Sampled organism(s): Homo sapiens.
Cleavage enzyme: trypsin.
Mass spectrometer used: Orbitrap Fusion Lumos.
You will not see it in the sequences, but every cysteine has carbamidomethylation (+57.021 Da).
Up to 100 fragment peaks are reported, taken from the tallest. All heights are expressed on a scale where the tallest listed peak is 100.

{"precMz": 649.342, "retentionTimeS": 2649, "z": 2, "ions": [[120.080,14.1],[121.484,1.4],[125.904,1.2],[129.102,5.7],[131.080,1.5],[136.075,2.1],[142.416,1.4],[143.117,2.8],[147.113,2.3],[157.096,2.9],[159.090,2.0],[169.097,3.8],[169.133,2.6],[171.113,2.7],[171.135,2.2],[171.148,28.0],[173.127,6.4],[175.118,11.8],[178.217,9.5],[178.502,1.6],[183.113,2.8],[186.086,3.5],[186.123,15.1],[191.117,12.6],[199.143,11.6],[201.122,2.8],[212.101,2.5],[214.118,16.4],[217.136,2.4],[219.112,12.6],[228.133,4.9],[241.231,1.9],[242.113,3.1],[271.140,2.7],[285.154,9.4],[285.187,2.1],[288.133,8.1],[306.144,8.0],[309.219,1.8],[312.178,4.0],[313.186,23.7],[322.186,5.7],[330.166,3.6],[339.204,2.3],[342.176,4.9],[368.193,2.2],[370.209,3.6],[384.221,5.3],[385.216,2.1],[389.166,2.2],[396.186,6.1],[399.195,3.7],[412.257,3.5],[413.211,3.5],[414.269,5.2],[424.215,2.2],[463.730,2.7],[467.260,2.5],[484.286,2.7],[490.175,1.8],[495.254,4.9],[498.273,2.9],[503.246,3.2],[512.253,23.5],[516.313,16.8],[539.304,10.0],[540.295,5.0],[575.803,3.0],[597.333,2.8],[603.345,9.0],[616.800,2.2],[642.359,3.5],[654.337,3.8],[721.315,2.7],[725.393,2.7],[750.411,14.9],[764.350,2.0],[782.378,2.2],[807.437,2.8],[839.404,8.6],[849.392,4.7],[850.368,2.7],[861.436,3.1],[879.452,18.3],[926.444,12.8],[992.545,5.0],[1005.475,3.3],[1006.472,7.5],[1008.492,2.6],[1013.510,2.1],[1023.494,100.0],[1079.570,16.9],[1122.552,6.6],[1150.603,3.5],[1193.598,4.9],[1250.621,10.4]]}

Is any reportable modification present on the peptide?
No, none to report.

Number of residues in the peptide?
Residue count: 12.

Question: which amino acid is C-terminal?
K (lysine).

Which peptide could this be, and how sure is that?
FASLEFSPGSKK - high

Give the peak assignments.
120.08 imm F, 129.10 y1-H2O, 147.11 y1, 191.12 a2, 219.11 b2, 242.11 SPG internal, 288.13 b3-H2O, 306.14 b3, 330.17 SLE internal, 370.21 PGSK internal, 516.31 y5, 540.30 y10++, 575.80 y11++, 603.35 y6, 750.41 y7, 764.35 b7-H2O, 782.38 b7, 861.44 y8-H2O, 879.45 y8, 992.55 y9, 1005.48 b10-H2O, 1023.49 b10, 1079.57 y10, 1150.60 y11

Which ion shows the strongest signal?
m/z 1023.494 is b10: the first 10 residues (FASLEFSPGS), charge 1+.

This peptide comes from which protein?
ER membrane protein complex subunit 1 (EMC1, Q8N766), residues 42 to 53.

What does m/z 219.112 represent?
The ion b2 gives the peak at m/z 219.112; it corresponds to the first 2 residues (FA), charge 1+.